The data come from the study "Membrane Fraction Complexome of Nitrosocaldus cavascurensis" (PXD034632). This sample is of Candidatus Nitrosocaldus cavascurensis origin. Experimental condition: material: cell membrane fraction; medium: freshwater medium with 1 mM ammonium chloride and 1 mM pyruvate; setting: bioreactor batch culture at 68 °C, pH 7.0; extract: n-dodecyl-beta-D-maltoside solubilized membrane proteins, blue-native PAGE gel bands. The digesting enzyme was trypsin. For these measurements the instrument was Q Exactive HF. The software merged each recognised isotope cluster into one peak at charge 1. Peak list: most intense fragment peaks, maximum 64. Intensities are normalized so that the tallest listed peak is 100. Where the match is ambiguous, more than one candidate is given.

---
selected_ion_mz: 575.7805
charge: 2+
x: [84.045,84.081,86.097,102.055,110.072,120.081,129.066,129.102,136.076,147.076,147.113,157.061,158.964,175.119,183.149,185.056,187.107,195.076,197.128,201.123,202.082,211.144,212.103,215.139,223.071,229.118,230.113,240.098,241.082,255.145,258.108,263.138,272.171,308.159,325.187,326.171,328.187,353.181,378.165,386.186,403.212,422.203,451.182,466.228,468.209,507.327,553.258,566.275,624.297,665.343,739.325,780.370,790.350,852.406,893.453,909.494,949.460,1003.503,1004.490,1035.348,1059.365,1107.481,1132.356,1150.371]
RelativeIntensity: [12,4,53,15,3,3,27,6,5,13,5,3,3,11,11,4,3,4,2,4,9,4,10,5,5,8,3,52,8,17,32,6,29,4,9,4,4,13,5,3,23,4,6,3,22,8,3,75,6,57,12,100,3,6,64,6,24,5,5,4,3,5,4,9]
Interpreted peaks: y1 (175.119), y2 (272.171), y3 (403.212), y4 (566.275), y5 (665.343), y6 (780.370), y7 (893.453), b2 (258.108), y2-NH3 (255.145), y3-NH3 (386.186), y8-H2O (1003.503), y8-NH3 (1004.490), b2-H2O (240.098), b2-NH3 (241.082), b3-H2O (353.181), b4-H2O (468.209), a1 (102.055), a2 (230.113), ID-CO internal (201.123), ID internal (229.118), VY internal (263.138), IDV internal (328.187), DVY internal (378.165), imm(E-H2O) (84.045), imm(L/I) (86.097), imm(Y) (136.076)
Top hit: EQIDVYMPR, probability 99%
PTMs: none; Molecular formula: C50H79N13O16S; Calculated monoisotopic mass: 1149.5488 Da; Intensity explained: 72%; Cleavages seen: 7 of 8; Organism: Candidatus Nitrosocaldus; Precursor neutral mass: 1149.546 Da